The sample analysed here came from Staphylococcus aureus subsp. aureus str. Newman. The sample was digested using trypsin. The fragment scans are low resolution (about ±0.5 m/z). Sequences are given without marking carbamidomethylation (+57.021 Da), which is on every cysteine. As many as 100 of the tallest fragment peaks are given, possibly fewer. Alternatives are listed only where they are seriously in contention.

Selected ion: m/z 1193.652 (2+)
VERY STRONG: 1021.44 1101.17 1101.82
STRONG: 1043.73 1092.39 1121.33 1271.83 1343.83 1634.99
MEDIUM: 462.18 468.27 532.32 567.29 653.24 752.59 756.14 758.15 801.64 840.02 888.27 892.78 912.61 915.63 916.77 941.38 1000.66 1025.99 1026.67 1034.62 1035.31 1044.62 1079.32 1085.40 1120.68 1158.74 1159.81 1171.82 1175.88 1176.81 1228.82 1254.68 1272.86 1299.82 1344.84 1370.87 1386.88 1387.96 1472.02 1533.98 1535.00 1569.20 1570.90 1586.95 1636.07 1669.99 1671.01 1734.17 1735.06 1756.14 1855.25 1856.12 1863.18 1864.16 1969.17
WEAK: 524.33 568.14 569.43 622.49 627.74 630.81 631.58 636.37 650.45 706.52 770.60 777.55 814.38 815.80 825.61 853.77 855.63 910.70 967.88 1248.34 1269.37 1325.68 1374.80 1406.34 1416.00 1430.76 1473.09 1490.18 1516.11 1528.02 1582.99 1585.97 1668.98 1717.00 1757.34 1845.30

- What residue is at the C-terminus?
  That is lysine (K).

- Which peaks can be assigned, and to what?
  524.33,b5
532.32,y5
752.59,b7
801.64,y8
825.61,a8
915.63,y9
1000.66,b9
1026.67,y10-NH3
1034.62,b19^2+
1043.73,y10
1044.62,y10 M+1
1085.40,b20^2+
1092.39,y20-H2O^2+
1101.17,y20^2+
1120.68,b21^2+
1158.74,y11
1159.81,y11 M+1
1228.82,b11
1271.83,y12
1272.86,y12 M+1
1343.83,b12
1344.84,b12 M+1
1386.88,y13
1387.96,y13 M+1
1472.02,b13
1473.09,b13 M+1
1533.98,y14
1535.00,y14 M+1
1585.97,b14
1634.99,y15
1636.07,y15 M+1
1717.00,y16-NH3
1734.17,y16
1735.06,y16 M+1
1756.14,b16
1757.34,b16 M+1
1855.25,b17
1856.12,b17 M+1
1863.18,y17
1864.16,y17 M+1
1969.17,b18

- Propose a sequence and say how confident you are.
  1. GKPQIEVTFDIDKNGIVNVTAK	very strong

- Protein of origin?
  Chaperone protein DnaK (dnaK, A6QHC3), residues 438 to 459.

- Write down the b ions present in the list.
  b5, b7, b9, b11, b12, b13, b14, b16, b17, b18, b19, b20 and b21.

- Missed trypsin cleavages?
  The sequence shows 1: after K13.

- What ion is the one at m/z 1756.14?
  The ion b16 gives the peak at m/z 1756.14; it corresponds to the first 16 residues (GKPQIEVTFDIDKNGI), charge 1+.